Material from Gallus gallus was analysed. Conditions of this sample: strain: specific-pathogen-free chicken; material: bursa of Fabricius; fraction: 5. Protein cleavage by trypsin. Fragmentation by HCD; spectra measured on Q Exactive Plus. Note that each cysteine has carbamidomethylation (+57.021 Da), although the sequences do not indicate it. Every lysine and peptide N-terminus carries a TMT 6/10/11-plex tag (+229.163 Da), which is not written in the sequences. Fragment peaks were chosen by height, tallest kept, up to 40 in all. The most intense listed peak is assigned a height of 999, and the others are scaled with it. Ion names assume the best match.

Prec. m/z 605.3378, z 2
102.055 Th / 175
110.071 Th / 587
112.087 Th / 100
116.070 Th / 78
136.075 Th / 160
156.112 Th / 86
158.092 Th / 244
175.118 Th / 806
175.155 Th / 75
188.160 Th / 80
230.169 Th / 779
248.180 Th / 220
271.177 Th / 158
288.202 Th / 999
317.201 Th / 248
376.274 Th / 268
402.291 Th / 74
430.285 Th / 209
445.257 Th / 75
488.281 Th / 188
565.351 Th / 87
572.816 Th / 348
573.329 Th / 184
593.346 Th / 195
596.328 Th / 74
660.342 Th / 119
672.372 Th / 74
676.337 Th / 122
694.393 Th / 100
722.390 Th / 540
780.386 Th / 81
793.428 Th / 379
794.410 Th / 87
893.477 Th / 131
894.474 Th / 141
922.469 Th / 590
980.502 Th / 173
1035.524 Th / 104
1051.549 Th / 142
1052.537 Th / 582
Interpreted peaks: {"Imm-E": 102.055, "Imm-R-NH3": 112.087, "Imm-Y": 136.075, "y_1-NH3": 158.092, "y_1": 175.118, "cleaved tag": 230.169, "y_2-NH3": 271.177, "y_2": 288.202, "b_1": 317.201, "a_2": 402.291, "b_2": 430.285, "y_4": 488.281, "a_3": 565.351, "b_3": 593.346, "parent-H2O^2": 596.328, "a_4": 694.393, "b_4": 722.390, "y_6": 780.386, "b_5": 793.428, "y_7": 893.477, "a_6": 894.474, "b_6": 922.469}
Best candidate: SLYEAELR
Posterior probability: 99%
Also possible: none
Cleavages seen: 7 of 7
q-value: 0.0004